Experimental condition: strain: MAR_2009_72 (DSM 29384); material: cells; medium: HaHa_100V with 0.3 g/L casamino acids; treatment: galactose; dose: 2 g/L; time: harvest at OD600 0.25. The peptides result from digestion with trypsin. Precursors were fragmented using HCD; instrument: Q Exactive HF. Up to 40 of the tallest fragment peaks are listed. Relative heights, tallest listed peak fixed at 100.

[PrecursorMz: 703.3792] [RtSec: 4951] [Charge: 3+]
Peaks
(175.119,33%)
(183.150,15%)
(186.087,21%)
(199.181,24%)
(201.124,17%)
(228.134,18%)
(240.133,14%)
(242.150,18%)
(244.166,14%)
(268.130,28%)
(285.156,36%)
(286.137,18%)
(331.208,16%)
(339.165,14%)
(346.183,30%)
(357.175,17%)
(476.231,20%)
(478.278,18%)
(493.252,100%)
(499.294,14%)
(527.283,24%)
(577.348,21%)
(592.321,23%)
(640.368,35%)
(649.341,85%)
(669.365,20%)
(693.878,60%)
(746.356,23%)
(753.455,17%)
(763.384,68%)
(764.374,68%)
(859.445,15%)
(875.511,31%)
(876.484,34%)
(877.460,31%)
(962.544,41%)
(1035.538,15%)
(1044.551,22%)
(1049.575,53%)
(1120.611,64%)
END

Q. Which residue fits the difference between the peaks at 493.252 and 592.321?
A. A residue mass of 99.068, that of valine (V), matches the observed gap of 99.069.

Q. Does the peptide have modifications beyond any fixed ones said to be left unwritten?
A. None to report.

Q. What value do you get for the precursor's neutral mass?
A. Multiplying (m/z − 1.00728) by 3 gives a neutral mass of 2107.116 Da.

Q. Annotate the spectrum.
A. y1 = 175.119, int LN = 228.134, b3 = 242.150, int LNG = 285.156, b4-H2O = 339.165, y3 = 346.183, b4 = 357.175, y4 = 493.252, b6 = 527.283, y5 = 592.321, b7 = 640.368, y6 = 649.341, y7-NH3 = 746.356, b8 = 753.455, y7 = 763.384, y8-NH3 = 859.445

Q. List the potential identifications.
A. AGIDGLLIGTYSALNGVFGNR (prob. 99%)

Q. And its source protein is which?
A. RagB/SusD family nutrient uptake outer membrane protein (V1I91_14015, A0ABU7IW30, Maribacter cobaltidurans), residues 45 to 65.

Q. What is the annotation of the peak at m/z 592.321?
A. m/z: 592.321 | Ion: y5 | Description: the last 5 residues (VFGNR), charge 1+

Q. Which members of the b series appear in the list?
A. b3, b4, b6, b7 and b8.